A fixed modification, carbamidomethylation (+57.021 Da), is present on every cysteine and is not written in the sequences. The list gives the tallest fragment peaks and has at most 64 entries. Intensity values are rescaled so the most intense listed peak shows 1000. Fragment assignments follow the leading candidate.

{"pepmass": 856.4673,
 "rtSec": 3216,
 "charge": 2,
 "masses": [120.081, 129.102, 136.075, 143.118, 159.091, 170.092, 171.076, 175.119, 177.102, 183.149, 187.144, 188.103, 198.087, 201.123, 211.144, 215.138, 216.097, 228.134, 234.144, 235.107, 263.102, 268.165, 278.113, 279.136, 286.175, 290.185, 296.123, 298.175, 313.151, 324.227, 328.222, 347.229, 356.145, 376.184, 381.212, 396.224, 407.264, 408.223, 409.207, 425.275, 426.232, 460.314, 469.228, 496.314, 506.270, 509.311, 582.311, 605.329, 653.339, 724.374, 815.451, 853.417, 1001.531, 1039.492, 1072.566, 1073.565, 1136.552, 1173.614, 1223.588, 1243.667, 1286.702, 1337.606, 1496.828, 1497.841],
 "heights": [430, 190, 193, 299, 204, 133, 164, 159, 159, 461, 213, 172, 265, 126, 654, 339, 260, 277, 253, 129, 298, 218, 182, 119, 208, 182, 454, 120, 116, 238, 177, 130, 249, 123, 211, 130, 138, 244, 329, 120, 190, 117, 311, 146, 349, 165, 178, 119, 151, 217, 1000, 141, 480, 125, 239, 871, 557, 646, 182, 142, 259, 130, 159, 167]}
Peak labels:
234.144: y2
347.229: y3
460.314: y4
815.451: y7
408.223: y7 2+
1001.531: y8
1072.566: y9
1173.614: y10
1286.702: y11
1496.828: y13
216.097: b2
313.151: b3
426.232: b4
129.102: y1-H2O
198.087: b2-H2O
296.123: b3-NH3
409.207: b4-NH3
188.103: a2
268.165: internal ITA-H2O
286.175: internal ITA
298.175: internal SPL
324.227: internal PLI
328.222: internal LIT
356.145: internal PEE
425.275: internal PLIT
469.228: internal PEEL
496.314: internal PLITA
582.311: internal PEELI
159.091: immonium W
1497.841: y13 iso1
Ranked matches:
1. QSPLITAWPEELISK: very strong
Modifications: none; Error: +0.5 ppm; Share of listed intensity explained: 49%; Neutral mass: 1710.920 Da

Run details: The digest was prepared with trypsin. Precursor fragmentation: HCD.